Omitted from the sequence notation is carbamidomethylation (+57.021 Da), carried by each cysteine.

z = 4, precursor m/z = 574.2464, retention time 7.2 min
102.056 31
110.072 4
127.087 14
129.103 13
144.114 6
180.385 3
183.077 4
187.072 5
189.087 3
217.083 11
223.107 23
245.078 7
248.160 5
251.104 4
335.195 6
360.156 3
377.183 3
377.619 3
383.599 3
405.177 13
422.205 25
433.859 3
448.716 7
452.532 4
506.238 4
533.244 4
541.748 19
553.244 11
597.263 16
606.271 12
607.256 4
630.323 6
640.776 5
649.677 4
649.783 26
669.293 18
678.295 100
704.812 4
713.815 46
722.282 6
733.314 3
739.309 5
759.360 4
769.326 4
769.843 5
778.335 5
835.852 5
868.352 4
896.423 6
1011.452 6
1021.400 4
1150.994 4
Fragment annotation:
248.160  y2
335.195  y3
630.323  y6
759.360  y7
896.423  y8
448.716  y8^2
1011.452  y9
541.748  y10^2
606.271  y11^2
649.783  y12^2
678.295  y13^2
452.532  y13^3
713.815  y14^2
778.335  y15^2
835.852  y16^2
422.205  b3
553.244  b4
739.309  b6
868.352  b7
129.103  y1-H2O
597.263  y11-H2O^2
640.776  y12-H2O^2
669.293  y13-H2O^2
704.812  y14-H2O^2
769.326  y15-H2O^2
405.177  b3-NH3
607.256  b5-NH3
722.282  b6-NH3
187.072  internal AD
189.087  internal ST
217.083  internal SE
245.078  internal DE
102.056  immonium E
110.072  immonium H
What it could be:
1) [+43.0058]-SYKMADEAGSEADHEGTHSTK - 0.99
Mods: carbamylation on the N-terminus; Elemental formula: C92H140N28O39S; Monoisotopic mass: 2292.9553 Da; Mass error: +0.5 ppm; Intensity explained: 82%; Protein: Fibrinogen alpha chain (FGA, P02671); Organism: Homo sapiens; Order not fixed by the main ion series: S1-K3, G16-H18, T20-K21

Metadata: Sample organism: Homo sapiens. The proteins were cleaved with trypsin. The experiment used HCD for fragmentation.